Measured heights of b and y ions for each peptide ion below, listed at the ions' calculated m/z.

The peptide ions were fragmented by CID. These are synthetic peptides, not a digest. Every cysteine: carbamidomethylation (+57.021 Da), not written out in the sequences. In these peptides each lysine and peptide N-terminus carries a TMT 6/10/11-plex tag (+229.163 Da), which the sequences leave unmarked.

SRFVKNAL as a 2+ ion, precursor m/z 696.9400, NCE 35
[317.182,3] y3,[473.303,11] b2,[538.853,18] b5^2+,[595.874,77] b6^2+,[620.372,13] b3,[631.393,100] b7^2+,[674.440,38] y4,[719.440,6] b4
[773.508,8] y5,[920.577,24] y6,[1076.678,3] y7

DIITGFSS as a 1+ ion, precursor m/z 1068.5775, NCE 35
[345.197,36] b1,[458.281,52] b2,[571.365,69] b3,[672.413,38] b4,[729.434,60] b5,[876.503,100] b6,[963.535,56] b7

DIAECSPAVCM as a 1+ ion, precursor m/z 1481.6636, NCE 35
[458.281,8] b2,[529.318,12] b3,[577.247,5] y5,[658.361,28] b4,[818.392,36] b5,[905.424,62] b6,[1002.476,7] b7,[1073.513,68] b8
[1137.474,2] y10,[1172.582,100] b9,[1332.613,34] b10

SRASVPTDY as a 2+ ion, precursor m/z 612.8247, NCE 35
[297.108,1] y2,[316.190,1] b4^2+,[365.724,2] b5^2+,[414.250,2] b6^2+,[464.774,3] b7^2+,[473.303,5] b2,[495.209,9] y4,[522.288,100] b8^2+
[631.372,1] b4,[730.441,10] b5,[928.541,2] b7,[1043.568,1] b8

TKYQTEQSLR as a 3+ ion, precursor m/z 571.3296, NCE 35
[175.119,17] y1,[288.203,3] y2,[331.218,8] b1,[344.742,13] b2^2+,[375.235,3] y3,[426.273,20] b3^2+,[431.225,4] y7^2+,[490.302,54] b4^2+
[503.294,43] y4,[512.757,3] y8^2+,[540.826,34] b5^2+,[605.348,70] b6^2+,[632.336,8] y5,[669.377,66] b7^2+,[688.476,3] b2,[691.385,31] y9^2+
[712.893,100] b8^2+,[733.384,27] y6,[769.435,33] b9^2+,[861.442,7] y7,[979.598,2] b4,[1024.506,7] y8,[1209.688,1] b6,[1381.764,2] y9

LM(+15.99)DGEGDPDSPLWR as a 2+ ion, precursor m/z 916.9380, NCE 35
[343.254,2] b1,[571.335,4] y4,[605.317,20] b3,[658.367,77] y5,[773.394,2] y6,[791.381,5] b5,[848.402,2] b6,[870.447,100] y7
[963.429,68] b7,[1042.495,4] y9,[1175.509,32] b9,[1228.559,27] y11

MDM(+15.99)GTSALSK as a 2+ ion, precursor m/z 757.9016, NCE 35
[361.211,14] b1,[376.276,22] y1,[446.769,1] y7^2+,[463.308,27] y2,[476.238,100] b2,[576.392,21] y3,[577.800,6] y9^2+,[623.273,8] b3
[647.429,21] y4,[680.294,11] b4,[734.461,26] y5,[781.342,5] b5,[835.509,7] y6,[868.374,6] b6,[892.530,23] y7,[939.411,9] b7
[1039.566,48] y8,[1052.495,17] b8,[1139.527,10] b9,[1154.592,12] y9

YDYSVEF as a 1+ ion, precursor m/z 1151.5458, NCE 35
[393.234,12] b1,[394.197,4] y3,[508.260,94] b2,[644.293,12] y5,[671.324,30] b3,[758.356,55] b4,[759.320,100] y6,[857.424,52] b5
[986.467,60] b6